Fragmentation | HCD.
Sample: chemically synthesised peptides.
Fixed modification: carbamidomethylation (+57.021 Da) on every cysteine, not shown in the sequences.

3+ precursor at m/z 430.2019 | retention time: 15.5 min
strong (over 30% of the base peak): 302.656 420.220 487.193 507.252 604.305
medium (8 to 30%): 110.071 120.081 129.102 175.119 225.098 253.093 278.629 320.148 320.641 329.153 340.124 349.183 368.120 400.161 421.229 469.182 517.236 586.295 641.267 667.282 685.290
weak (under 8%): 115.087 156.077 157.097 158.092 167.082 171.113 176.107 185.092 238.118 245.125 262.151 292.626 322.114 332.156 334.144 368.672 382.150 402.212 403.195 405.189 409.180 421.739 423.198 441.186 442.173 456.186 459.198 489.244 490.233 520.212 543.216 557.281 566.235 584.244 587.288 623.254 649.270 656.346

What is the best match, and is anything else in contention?
  FDHSPTPSASSR - 0.99

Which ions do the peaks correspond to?
175.119: y1; 262.151: y2; 349.183: y3; 420.220: y4; 507.252: y5; 604.305: y6; 302.656: y6(2+); 400.161: b3; 487.193: b4; 584.244: b5; 292.626: b5(2+); 685.290: b6; 158.092: y1-NH3; 245.125: y2-NH3; 332.156: y3-NH3; 402.212: y4-H2O; 403.195: y4-NH3; 489.244: y5-H2O; 586.295: y6-H2O; 382.150: b3-H2O; 469.182: b4-H2O; 566.235: b5-H2O; 667.282: b6-H2O; 334.144: b6-H2O(2+); 459.198: a4; 157.097: internal SP-CO; 167.082: internal SP-H2O; 185.092: internal SP; 225.098: internal HS; 253.093: internal DH; 322.114: internal DHS-H2O; 340.124: internal DHS; 423.198: internal HSPT; 110.071: immonium H; 120.081: immonium F

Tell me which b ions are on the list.
b3, b4, b5 and b6.